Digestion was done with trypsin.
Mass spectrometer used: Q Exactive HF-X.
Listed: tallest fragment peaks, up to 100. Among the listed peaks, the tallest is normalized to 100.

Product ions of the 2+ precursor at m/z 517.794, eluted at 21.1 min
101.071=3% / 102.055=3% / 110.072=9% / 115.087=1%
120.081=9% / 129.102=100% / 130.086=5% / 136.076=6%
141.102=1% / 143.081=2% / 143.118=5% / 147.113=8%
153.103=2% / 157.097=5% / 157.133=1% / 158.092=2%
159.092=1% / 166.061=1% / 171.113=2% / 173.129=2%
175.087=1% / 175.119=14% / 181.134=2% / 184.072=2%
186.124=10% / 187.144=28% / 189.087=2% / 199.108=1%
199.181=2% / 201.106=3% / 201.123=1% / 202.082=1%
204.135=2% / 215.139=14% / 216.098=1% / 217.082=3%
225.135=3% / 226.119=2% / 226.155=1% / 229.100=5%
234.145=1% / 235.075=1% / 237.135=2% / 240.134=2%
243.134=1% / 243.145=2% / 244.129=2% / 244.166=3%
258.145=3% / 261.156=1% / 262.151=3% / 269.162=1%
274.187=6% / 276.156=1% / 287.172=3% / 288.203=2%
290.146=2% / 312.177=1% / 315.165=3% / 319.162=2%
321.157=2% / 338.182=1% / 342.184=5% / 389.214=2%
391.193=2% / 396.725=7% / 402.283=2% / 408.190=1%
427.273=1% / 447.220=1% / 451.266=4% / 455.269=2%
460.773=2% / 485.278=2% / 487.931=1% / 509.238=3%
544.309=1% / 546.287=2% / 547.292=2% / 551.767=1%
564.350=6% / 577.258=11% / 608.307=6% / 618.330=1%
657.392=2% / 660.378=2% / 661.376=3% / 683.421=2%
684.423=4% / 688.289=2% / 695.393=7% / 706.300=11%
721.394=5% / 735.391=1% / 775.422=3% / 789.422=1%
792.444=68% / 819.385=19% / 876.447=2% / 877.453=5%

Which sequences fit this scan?
GGKPMIIYR [99%]

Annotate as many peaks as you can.
175.119 -> y1, 338.182 -> y2, 451.266 -> y3, 564.350 -> y4, 695.393 -> y5, 792.444 -> y6, 396.725 -> y6 2+, 460.773 -> y7 2+, 243.145 -> b3, 158.092 -> y1-NH3, 321.157 -> y2-NH3, 775.422 -> y6-NH3, 225.135 -> b3-H2O, 226.119 -> b3-NH3, 342.184 -> internal PMI, 455.269 -> internal PMII, 618.330 -> internal PMIIY, 136.076 -> immonium Y

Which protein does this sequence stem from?
Gelsolin (GSN, Q3SX14, Bos taurus), residues 489 to 497.

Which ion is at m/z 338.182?
The signal at m/z 338.182 is annotated y2: the last 2 residues (YR), charge 1+.

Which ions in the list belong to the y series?
y1, y2, y3, y4, y5, y6 and y7.